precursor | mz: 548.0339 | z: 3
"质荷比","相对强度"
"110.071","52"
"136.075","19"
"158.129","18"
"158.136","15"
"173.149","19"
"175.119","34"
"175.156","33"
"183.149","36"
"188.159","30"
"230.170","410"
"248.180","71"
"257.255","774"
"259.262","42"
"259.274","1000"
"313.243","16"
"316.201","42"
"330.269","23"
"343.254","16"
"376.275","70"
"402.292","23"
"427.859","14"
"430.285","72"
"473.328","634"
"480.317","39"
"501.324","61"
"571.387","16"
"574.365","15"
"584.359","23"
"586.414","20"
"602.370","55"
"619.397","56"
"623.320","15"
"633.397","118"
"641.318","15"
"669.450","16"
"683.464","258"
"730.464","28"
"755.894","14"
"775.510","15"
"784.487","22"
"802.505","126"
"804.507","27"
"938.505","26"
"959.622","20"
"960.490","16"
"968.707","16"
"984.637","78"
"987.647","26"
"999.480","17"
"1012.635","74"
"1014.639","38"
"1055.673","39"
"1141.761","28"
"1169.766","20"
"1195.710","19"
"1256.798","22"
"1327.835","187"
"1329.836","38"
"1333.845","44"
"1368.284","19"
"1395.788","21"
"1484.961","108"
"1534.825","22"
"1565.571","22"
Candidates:
#1 (+229.16)-SLATK(+229.16)PIPK(+229.16)	almost certain
Modified residues: a TMT 6/10/11-plex tag on the N-terminus, a TMT 6/10/11-plex tag on K5 and a TMT 6/10/11-plex tag on K9 | Calculated monoisotopic mass: 1641.0798 Da | Mass error: +0.1 ppm | Precursor neutral mass: 1641.080 Da | Stretches of unproven order: S1-L2
Peak assignments:
m/z 230.170: intact tag
m/z 376.275: y1
m/z 402.292: a2
m/z 430.285: b2
m/z 473.328: y2
m/z 480.317: b5^2+
m/z 501.324: b3
m/z 571.387: y6^2+
m/z 584.359: b4-18
m/z 586.414: y3
m/z 602.370: b4
m/z 669.450: TK(+229.16)PI internal
m/z 683.464: y4
m/z 959.622: b5
m/z 1141.761: y6
m/z 1169.766: b7

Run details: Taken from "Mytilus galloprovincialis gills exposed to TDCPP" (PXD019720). Sample origin: Mytilus galloprovincialis. Sample details: run type: fraction series; material: gills; mixed conditions: control, solvent control (acetone) and TDCPP 10 µg/L at 7 and 28 days; extract: high pH reversed-phase peptide fraction; fraction: fraction 8. The digestion used trypsin. Acquisition instrument: LTQ Orbitrap Elite.